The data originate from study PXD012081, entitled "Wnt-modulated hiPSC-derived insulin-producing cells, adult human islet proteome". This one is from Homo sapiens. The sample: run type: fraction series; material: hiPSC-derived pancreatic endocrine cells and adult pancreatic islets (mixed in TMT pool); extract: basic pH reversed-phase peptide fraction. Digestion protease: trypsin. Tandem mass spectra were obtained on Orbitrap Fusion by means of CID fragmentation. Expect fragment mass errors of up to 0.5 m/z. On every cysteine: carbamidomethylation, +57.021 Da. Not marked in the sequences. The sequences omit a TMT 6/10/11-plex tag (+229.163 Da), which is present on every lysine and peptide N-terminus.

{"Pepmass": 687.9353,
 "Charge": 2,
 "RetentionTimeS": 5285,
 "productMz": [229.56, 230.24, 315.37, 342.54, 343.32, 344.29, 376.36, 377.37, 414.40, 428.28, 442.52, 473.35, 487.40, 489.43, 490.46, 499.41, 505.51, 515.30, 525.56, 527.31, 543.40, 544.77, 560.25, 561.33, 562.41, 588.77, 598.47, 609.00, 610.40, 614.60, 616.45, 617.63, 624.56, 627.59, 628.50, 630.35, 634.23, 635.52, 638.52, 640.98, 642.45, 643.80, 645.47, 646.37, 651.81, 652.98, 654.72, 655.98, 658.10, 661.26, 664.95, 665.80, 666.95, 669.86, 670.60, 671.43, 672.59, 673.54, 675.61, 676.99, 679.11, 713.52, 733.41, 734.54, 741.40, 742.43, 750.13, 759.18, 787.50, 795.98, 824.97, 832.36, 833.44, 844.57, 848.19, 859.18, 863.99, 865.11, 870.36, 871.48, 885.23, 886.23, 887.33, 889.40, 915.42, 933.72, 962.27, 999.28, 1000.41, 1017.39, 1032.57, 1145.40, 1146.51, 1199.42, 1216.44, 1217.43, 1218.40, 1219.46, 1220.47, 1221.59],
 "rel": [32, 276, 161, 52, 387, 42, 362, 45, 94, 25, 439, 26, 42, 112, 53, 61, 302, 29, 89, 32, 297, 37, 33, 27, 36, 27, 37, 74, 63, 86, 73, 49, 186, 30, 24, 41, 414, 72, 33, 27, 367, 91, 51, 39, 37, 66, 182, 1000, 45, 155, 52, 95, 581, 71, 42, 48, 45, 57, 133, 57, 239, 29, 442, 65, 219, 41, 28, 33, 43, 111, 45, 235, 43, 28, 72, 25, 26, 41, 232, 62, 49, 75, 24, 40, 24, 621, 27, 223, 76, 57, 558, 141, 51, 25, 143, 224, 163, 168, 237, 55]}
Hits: {"LVTVVEEK": 0.99}
Molecular formula: C57[13C]8H113N11[15N]2O18
Calculated mass: 1373.8536 Da
Error: +1.8 ppm
Bonds covered: 7 of 7
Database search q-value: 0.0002
Measured neutral mass: 1373.856 Da
Assigned peaks:
933.72: y6
1032.57: y7
733.41: y4
442.52: b2
634.23: y3
343.32: b1
642.45: b4
376.36: y1
505.51: y2
543.40: b3
679.11: precursor-H2O++
832.36: y5
870.36: b6
741.40: b5
624.56: b4-H2O
315.37: a1
414.40: a2
734.54: y4 iso1
871.48: b6 iso1
377.37: y1 iso1
833.44: y5 iso1
742.43: b5 iso1
515.30: a3